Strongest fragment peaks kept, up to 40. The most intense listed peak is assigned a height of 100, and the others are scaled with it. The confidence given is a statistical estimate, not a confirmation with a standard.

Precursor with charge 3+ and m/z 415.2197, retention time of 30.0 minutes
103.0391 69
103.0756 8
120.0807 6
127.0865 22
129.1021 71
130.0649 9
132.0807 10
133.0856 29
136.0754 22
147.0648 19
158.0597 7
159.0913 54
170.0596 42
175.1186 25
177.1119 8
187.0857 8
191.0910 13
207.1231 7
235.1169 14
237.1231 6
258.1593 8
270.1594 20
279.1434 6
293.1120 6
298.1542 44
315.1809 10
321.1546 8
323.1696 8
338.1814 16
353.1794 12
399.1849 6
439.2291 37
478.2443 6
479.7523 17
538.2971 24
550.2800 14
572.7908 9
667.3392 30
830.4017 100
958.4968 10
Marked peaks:
ion	m/z
y1 +R	175.1186
y2 +Y	338.1814
y3 +T	439.2291
y4 +V	538.2971
y5 +E	667.3392
y6 +Y	830.4017
y7 +K	958.4968
y7^2	479.7523
y8^2 +W	572.7908
y2-NH3	321.1546
a2	258.1593
YE internal	293.1120
WK internal	315.1809
WKY internal	478.2443
imm(Y)	136.0754
imm(W)	159.0913
Assignment: VWKYEVTYR
Posterior probability: 99%
Chemical formula: C60H86N14O15
Precursor error: -2.0 ppm
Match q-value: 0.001
Protein's organism: Homo sapiens
Residues the ladder does not order: none

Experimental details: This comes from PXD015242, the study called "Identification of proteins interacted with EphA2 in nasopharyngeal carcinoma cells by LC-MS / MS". The sample originates from Homo sapiens. Recorded for this sample: strain: 5-8F nasopharyngeal carcinoma cell line; material: cell lysate; health: nasopharyngeal carcinoma; extract: anti-EphA2 co-immunoprecipitate, SDS-PAGE in-gel tryptic digest. Digestion enzyme: trypsin. The instrument was Q Exactive, and the fragmentation method was HCD.